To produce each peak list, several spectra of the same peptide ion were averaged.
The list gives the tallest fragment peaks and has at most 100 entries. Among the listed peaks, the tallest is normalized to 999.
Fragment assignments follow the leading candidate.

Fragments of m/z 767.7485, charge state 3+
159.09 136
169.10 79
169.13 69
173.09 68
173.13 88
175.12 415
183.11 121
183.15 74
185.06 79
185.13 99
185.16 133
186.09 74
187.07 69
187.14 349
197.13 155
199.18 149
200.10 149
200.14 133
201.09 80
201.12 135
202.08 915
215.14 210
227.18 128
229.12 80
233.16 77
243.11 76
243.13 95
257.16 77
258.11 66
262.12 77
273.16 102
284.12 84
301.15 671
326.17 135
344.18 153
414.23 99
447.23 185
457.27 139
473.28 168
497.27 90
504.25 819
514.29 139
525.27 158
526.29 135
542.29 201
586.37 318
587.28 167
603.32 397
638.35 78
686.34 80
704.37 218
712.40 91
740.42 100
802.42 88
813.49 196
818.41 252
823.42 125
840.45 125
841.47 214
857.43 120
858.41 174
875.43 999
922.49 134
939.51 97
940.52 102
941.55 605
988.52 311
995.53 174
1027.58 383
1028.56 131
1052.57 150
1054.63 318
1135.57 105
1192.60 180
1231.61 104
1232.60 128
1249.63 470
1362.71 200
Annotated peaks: y_1 at 175.12, y_5 at 447.23, y_6 at 504.25, y_7 at 603.32, y_8 at 704.37, y_9 at 818.41, y_10 at 875.43, y_11 at 988.52, y_12 at 1135.57, y_13 at 1192.60, y_14 at 1249.63, y_15 at 1362.71, b_2 at 202.08, b_3 at 301.15, b_4 at 414.23, b_6 at 542.29, b_8 at 712.40, b_10 at 840.45, b_11 at 939.51, y_10-NH3 at 858.41, y_14-H2O at 1231.61, y_14-NH3 at 1232.60, b_2-NH3 at 185.06, b_3-NH3 at 284.12, b_6-NH3 at 525.27, b_7-NH3 at 638.35, b_11-NH3 at 922.49, a_3 at 273.16, a_6 at 514.29, TV-CO internal at 173.13, TV-H2O internal at 183.11, AI internal at 185.13, GGA internal at 186.09, TV internal at 201.12, GGF internal at 262.12, b_11 iso1 at 940.52
Peptide candidates: {"SNVIGAIGGAVLGGFLGNTVGGGTGR": 0.99}
Formula: C99H165N31O32
Backbone bonds with an ion: 18 of 25
Source protein: Outer membrane lipoprotein SlyB (slyB, P0A905)
Location: 59-84

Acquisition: Sample origin: Escherichia coli. The experiment used HCD for fragmentation.